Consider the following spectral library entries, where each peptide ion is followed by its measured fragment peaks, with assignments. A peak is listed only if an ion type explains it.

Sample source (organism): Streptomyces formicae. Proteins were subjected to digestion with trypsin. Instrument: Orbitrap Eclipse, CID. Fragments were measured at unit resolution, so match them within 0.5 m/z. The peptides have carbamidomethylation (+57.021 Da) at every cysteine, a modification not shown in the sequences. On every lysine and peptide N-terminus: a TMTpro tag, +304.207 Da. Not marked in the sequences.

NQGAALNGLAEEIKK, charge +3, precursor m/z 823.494
(451.3; 83) = y1
(515.8; 70) = b8++
(675.5; 35) = b4
(746.3; 41) = b5
(805.7; 55) = y9++
(883.6; 64) = y2
(1009.6; 100) = b14++
(1143.6; 39) = b9
Conf.: 99%

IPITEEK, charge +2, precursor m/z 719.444
(390.3; 16) = a1
(418.3; 50) = b1
(451.3; 6) = y1
(510.7; 2) = y6++
(580.3; 4) = y2
(628.4; 6) = b3
(710.3; 3) = p-H2O++
(810.4; 8) = y4
(987.5; 3) = b6
(1020.6; 100) = y6
(1021.5; 18) = y6 isotope
Conf.: 95%